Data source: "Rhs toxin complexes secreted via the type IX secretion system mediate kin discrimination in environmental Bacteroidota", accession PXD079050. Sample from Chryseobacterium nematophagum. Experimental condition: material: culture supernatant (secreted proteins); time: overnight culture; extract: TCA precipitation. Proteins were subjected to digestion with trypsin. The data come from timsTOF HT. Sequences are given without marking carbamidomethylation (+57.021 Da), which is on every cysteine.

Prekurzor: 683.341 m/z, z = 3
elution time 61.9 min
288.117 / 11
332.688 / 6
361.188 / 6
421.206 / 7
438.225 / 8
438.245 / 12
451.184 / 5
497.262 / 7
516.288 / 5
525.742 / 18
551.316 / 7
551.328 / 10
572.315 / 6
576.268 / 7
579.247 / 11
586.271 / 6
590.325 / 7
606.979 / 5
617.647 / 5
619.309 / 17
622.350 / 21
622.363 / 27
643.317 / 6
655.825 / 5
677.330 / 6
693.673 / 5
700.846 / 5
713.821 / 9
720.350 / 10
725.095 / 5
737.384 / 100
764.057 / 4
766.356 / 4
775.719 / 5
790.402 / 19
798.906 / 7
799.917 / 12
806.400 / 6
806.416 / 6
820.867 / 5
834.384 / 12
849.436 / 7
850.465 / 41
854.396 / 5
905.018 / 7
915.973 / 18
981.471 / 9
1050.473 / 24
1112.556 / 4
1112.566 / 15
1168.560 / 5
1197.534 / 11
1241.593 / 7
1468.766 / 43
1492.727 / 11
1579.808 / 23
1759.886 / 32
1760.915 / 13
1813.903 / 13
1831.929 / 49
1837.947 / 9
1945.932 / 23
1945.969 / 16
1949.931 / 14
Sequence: TDAYQKVEDFIDALYQK with an M+1 precursor
Probability: 0.90
Formula: C93H139N21O31 | Calculated mass: 2045.9946 Da | Backbone bonds with an ion: 12 of 16 | Neutral mass: 2047.001 Da (M+1 peak) | Residues the ladder does not order: K6-V7, L14-K17
Matched peaks:
m/z 288.117: b3
m/z 421.206: y3-NH3
m/z 451.184: b4
m/z 525.742: b9++
m/z 551.316: y4
m/z 579.247: b5
m/z 622.350: y5
m/z 655.825: b11++
m/z 677.330: parent-NH3+++
m/z 720.350: y6-NH3
m/z 737.384: y6
m/z 790.402: y13-NH3++
m/z 798.906: y13++
m/z 806.400: b7
m/z 850.465: y7
m/z 915.973: y15++
m/z 1050.473: b9
m/z 1112.566: y9
m/z 1197.534: b10
m/z 1241.593: y10
m/z 1468.766: y12
m/z 1579.808: y13-NH3
m/z 1759.886: y14
m/z 1813.903: y15-NH3
m/z 1945.969: y16